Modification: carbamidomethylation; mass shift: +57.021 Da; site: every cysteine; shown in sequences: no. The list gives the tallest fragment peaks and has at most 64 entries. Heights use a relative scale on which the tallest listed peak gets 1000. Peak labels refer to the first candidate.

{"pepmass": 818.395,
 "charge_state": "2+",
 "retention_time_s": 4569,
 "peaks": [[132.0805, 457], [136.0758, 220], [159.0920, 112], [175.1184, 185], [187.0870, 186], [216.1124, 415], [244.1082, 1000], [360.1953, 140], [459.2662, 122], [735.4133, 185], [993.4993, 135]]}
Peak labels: 175.1184 y1; 360.1953 y3; 459.2662 y4; 735.4133 y6; 993.4993 y8; 244.1082 b2; 216.1124 a2; 136.0758 immonium Y; 159.0920 immonium W
Match: GWVDGQEEYLVANR
Est. probability: 90%
Intensity explained: 80%
Bonds covered: 6 of 13
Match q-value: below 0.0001
Precursor neutral mass: 1634.775 Da
Residues the ladder does not order: G1-W2, V3-Q6, Y9-L10, A12-N13

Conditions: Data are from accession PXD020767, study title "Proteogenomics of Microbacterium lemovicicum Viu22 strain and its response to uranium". Species of origin: Microbacterium sp. LEw-1055. Conditions of this sample: strain: Viu22. The digest was prepared with trypsin. MS/MS acquired on Q Exactive HF.